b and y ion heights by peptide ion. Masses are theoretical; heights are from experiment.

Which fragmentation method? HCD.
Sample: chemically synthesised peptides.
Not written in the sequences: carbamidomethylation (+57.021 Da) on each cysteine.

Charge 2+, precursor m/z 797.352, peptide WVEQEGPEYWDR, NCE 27
[175.119,0.18] y1,[286.155,0.33] b2,[290.146,0.08] y2,
[415.198,0.12] b3,[476.225,0.20] y3,[526.228,0.06] y8^2,
[639.289,0.19] y4,[672.299,0.09] b5,[865.384,0.31] y6,
[922.405,0.97] y7,[1051.448,0.48] y8,[1179.506,0.34] y9,
[1308.549,1.00] y10,[1407.618,0.14] y11

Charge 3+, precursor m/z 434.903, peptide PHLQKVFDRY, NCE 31
[182.081,0.04] y1,[235.119,0.65] b2,[300.642,0.02] y4^2,
[302.682,0.02] b5^2,[338.182,0.18] y2,[348.203,0.15] b3,
[350.177,0.02] y5^2,[352.216,0.09] b6^2,[414.224,0.06] y6^2,
[453.209,0.18] y3,[476.262,0.12] b4,[478.253,0.02] y7^2,
[534.795,0.11] y8^2,[600.278,1.00] y4,[603.325,0.31] y9^2,
[604.357,0.12] b5,[699.346,0.31] y5,[827.441,0.14] y6,
[955.500,0.09] y7,[1068.584,0.03] y8

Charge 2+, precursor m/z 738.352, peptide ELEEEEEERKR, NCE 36
[175.119,1.00] y1,[243.134,0.38] b2,[303.214,0.25] y2,
[359.204,0.11] y5^2,[372.177,0.15] b3,[423.725,0.33] y6^2,
[459.315,0.22] y3,[488.246,0.40] y7^2,[501.219,0.04] b4,
[552.768,0.57] y8^2,[588.358,0.16] y4,[617.289,0.21] y9^2,
[630.262,0.08] b5,[673.831,0.56] y10^2,[717.400,0.10] y5,
[759.304,0.03] b6,[846.443,0.09] y6,[975.485,0.08] y7,
[1104.528,0.12] y8,[1173.491,0.14] b9,[1233.571,0.09] y9,
[1301.586,0.43] b10